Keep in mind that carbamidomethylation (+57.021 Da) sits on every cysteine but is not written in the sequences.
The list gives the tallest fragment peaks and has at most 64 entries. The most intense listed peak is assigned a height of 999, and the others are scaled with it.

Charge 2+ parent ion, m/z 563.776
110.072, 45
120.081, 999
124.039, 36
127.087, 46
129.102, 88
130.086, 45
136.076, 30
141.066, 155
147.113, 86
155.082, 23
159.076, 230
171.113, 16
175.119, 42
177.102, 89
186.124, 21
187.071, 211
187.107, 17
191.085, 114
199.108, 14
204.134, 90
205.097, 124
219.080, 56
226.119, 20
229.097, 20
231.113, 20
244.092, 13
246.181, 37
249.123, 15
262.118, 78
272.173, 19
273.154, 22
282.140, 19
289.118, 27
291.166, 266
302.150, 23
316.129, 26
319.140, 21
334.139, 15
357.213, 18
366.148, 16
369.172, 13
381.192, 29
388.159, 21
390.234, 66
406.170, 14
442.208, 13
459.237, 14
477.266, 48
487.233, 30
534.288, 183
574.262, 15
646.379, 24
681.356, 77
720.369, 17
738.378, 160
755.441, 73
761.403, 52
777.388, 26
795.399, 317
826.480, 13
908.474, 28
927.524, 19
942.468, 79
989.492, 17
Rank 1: M(ox)AFN(deam)GTLEVK
Reliability: 0.70
Also possible: something unlisted, probability 0.30
Ions assigned:
mz,ion
120.08,imm F
129.10,y1-H2O
130.09,y1-NH3
147.11,y1
155.08,b2-CH4SO
191.09,a2
219.08,b2
246.18,y2
302.15,b3-CH4SO
334.14,int AFN(deam)
357.21,y3-H2O
366.15,b3
646.38,y6
761.40,y7
908.47,y8

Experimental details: The study's record names Spodoptera frugiperda and Trichoplusia ni. Sample conditions: strain: Sf21; material: cells; extract: tryptic peptides, high pH reversed-phase prefractionated; method: MaxQuant Andromeda peak list, HCD FTMS. Proteolytic enzyme: trypsin. Where isotope peaks gave a fragment's charge, it was converted to its singly charged m/z.